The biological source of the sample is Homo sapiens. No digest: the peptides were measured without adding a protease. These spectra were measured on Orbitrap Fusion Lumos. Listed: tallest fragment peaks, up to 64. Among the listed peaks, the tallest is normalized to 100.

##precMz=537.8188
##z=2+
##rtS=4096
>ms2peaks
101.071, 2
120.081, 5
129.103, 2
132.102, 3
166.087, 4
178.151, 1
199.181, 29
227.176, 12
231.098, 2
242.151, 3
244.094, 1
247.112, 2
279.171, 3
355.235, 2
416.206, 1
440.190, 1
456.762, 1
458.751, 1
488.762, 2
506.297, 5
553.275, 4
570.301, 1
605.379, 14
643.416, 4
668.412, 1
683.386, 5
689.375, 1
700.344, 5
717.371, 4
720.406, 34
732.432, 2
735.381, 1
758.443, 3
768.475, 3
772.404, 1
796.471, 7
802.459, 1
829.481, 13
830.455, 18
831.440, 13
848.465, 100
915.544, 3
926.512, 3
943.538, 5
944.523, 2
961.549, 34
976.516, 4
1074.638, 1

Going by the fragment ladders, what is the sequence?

The precursor is at m/z 537.8188, its charge is 2+, and its neutral mass is 1073.623 Da.

Reading the y ions from the C-terminus, with water plus a proton (19.018) as the start:
y1 132.102: +113.084 = L/I
y2 279.171: +147.069 = F
y? 605.379: +326.208 = a gap, not read here
y? 720.406: +115.027 = D
y? 848.465: +128.059 = Q
y? 961.549: +113.084 = L/I
The whole peptide (MH+) lies 113.08 above the last y ion, matching L/I

b series | from N-terminus | start H+ (1.007):
b2 227.176: +226.169 = perhaps L/I + L/I
b3 355.235: +128.059 = Q
b? 683.386: +328.151 = a gap, not read here
b? 796.471: +113.085 = L/I
b? 943.538: +147.067 = F
Beyond the last b ion, up to the whole peptide (MH+, less water): 113.08 = L/I

From b 683.386, y 605.379 and the neutral mass: 213.13 = a gap (could be G + R, or N + V, in either order)

Together the steps give LLQD<213.13>LFL, with each open stretch written as its mass. Each L may be isoleucine.

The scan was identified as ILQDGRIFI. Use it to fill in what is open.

GR weighs 213.123, for the gap of 213.13.
Peptide mass: 1073.623 Da (calculated).

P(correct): 99%
Fragment assignments: 101.071 is imm(Q), 120.081 is imm(F), 132.102 is y1, 199.181 is a2, 227.176 is b2, 242.151 is int. LQ, 244.094 is int. QD, 279.171 is y2, 355.235 is b3, 605.379 is y5, 683.386 is b6, 720.406 is y6, 768.475 is a7, 796.471 is b7, 830.455 is y7-H2O, 831.440 is y7-NH3, 848.465 is y7, 915.544 is a8, 926.512 is b8-NH3, 943.538 is b8, 944.523 is y8-NH3, 961.549 is y8, 1074.638 is prec
Apparently also in the isolation window: VM[+15.9949]ADIRELI/2 at m/z 538.29, with 247.112 is b2, 643.416 is y5, 758.443 is y6, 829.481 is y7, 976.516 is y8